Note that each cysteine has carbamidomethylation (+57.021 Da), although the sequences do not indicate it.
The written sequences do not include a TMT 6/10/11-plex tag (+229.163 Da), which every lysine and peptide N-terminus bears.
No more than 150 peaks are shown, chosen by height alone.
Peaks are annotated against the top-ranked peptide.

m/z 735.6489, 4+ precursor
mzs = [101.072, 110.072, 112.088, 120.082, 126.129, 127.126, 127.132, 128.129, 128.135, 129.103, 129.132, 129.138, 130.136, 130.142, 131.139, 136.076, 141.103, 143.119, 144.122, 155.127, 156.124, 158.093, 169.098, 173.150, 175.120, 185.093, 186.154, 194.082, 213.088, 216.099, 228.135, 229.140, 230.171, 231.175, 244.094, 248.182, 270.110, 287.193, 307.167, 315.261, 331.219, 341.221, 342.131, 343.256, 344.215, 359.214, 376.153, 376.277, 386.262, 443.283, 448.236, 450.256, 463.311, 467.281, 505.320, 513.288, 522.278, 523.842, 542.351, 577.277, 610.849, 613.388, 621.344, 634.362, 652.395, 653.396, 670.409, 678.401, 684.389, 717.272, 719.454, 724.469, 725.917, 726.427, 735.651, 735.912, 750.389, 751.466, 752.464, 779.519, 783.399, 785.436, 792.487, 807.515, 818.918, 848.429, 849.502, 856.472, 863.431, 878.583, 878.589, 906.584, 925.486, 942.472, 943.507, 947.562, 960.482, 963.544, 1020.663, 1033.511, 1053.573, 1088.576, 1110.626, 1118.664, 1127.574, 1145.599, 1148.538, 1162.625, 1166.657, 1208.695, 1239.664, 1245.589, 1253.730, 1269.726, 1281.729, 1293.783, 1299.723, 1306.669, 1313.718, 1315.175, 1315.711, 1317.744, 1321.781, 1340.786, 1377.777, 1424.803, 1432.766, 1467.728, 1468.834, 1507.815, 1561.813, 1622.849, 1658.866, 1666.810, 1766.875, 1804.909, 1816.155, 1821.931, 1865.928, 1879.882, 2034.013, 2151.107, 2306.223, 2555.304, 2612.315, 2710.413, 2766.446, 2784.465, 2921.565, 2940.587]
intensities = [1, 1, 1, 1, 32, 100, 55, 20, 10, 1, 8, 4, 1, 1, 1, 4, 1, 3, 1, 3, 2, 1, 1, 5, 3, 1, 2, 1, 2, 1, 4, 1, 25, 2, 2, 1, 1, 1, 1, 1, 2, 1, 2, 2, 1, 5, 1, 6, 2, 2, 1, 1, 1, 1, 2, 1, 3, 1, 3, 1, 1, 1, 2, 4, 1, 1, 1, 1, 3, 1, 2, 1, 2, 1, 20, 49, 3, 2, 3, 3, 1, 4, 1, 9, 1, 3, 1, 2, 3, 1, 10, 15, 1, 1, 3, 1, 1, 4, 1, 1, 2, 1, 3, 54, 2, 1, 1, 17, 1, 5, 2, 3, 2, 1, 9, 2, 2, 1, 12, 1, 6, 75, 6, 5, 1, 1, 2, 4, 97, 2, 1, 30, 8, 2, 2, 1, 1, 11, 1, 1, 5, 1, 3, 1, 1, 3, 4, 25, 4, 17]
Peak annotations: 376.277 -> y(1) | 505.320 -> y(2) | 634.362 -> y(3) | 863.431 -> y(5) | 610.849 -> y(6)²⁺ | 1317.744 -> y(7) | 1432.766 -> y(8) | 1561.813 -> y(9) | 1658.866 -> y(10) | 1821.931 -> y(11) | 2034.013 -> y(13) | 287.193 -> b(1) | 450.256 -> b(2) | 807.515 -> b(3) | 906.584 -> b(4) | 1118.664 -> b(6) | 1281.729 -> b(7) | 1507.815 -> b(9) | 1622.849 -> b(10) | 2306.223 -> b(14) | 1299.723 -> y(7)-H2O | 1804.909 -> y(11)-NH3 | 779.519 -> a(3) | 878.589 -> a(4) | 1253.730 -> a(7) | 735.651 -> p⁴⁺ | 342.131 -> internal PED | 376.153 -> internal PDY | 684.389 -> internal DPKN | 717.272 -> internal PDYPED | 942.472 -> internal PKNDEE | 136.076 -> immonium Y | 230.171 -> tag ion | 126.129 -> reporter | 127.126 -> reporter | 127.132 -> reporter | 128.129 -> reporter | 128.135 -> reporter | 129.132 -> reporter | 129.138 -> reporter | 130.136 -> reporter | 130.142 -> reporter | 131.139 -> reporter | 231.175 -> tag ion isotope
Proposed peptides:
#1 GYKVPDYPEDPKNDEEK | confident, 99%
Chemical formula: C121[13C]16H211N25[15N]4O41; Theoretical neutral mass: 2938.5735 Da; Share of listed intensity explained: 58%; Bond coverage: 14 of 16; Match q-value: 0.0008; Taxon: Cupriavidus necator; Observed mass: 2938.566 Da; Order taken from the database: P5-D6, N13-D14

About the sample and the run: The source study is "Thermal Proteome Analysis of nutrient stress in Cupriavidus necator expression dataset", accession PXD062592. Organism of origin: Cupriavidus necator H16. Conditions of this sample: strain: H16; material: cells. Protease for the digest: trypsin. The measurements were made on Q Exactive. Fragment peaks have been charge-reduced to 1+ wherever their charge could be determined.